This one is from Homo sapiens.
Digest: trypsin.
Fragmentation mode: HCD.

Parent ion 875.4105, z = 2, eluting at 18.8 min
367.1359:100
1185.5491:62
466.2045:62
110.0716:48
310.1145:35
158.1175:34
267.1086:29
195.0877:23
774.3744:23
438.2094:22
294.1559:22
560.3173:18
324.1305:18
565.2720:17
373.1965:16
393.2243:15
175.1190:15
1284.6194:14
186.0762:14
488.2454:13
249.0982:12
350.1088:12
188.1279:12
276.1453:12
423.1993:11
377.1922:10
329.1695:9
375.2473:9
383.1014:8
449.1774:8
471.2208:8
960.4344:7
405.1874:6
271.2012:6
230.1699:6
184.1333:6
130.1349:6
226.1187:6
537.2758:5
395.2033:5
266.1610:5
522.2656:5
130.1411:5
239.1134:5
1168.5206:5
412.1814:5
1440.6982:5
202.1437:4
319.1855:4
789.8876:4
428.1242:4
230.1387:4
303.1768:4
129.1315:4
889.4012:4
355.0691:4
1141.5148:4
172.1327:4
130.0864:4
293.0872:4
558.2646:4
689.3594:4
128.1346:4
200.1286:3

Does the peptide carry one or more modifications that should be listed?
Yes, the following: carbamylation on the N-terminus.

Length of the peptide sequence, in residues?
Peptide length = 16 residues.

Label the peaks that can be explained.
175.12 (y1 +R), 488.25 (y4 +PSE), 774.37 (y7 +NAT), 889.40 (y8 +D), 960.43 (y9 +A), 1185.55 (y11 +PQ), 1284.62 (y12 +V), 1440.70 (y14 +GV), 310.11 (b2 +[Carbamyl]-EH), 367.14 (b3 +G), 466.20 (b4 +V), 565.27 (b5 +V), 471.22 (y4-NH3), 1168.52 (y11-NH3), 438.21 (a4), 537.28 (a5), 195.09 (int. HG), 226.12 (int. PQ), 294.16 (int. HGV), 393.22 (int. HGVV), 412.18 (int. PQAD), 110.07 (immonium H)

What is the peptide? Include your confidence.
[Carbamyl]-EHGVVPQADNATPSER
Match confidence: very strong
Next best: nothing close

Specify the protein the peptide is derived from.
DnaJ homolog subfamily C member 2 (DNAJC2, Q99543), residues 528 to 543.

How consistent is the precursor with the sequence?
The error is -0.8 ppm, given a calculated m/z of 875.4112.

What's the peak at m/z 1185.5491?
mz=1185.5491; ion=y11; description=the last 11 residues (PQADNATPSER), charge 1+